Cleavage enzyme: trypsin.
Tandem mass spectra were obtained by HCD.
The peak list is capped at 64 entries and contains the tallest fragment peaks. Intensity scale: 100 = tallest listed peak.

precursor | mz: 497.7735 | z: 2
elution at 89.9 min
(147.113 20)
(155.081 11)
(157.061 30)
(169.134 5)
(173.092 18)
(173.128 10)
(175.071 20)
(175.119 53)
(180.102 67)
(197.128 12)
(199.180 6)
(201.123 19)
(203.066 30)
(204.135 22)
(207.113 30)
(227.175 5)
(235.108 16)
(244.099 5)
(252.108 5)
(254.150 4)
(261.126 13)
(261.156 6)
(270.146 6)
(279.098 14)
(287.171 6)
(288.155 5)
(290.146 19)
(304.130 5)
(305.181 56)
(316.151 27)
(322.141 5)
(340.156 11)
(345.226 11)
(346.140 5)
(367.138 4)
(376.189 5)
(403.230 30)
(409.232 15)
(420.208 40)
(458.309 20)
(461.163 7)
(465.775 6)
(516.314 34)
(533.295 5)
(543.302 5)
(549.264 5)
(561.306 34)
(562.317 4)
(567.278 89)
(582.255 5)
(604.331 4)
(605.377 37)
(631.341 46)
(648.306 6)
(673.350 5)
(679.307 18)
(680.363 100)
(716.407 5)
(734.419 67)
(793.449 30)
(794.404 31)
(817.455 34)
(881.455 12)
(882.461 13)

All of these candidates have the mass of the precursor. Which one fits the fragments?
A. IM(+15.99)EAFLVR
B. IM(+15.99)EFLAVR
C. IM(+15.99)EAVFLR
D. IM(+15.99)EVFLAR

Final answer: B, IM(+15.99)EFLAVR.

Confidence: confident
Fragment assignments: [(175.119, "y1"), (345.226, "y3"), (458.309, "y4"), (605.377, "y5"), (734.419, "y6"), (881.455, "y7"), (261.126, "b2"), (716.407, "y6-H2O"), (817.455, "y7-CH4SO"), (197.128, "b2-CH4SO"), (465.775, "parent-CH4SO^2"), (882.461, "y7 M+1")]
Probably mixed in: EAYDILDR, charge 2, m/z 497.75; its peaks: y2 290.146, y3 403.230, y4 516.314, y5 631.341, y6 794.404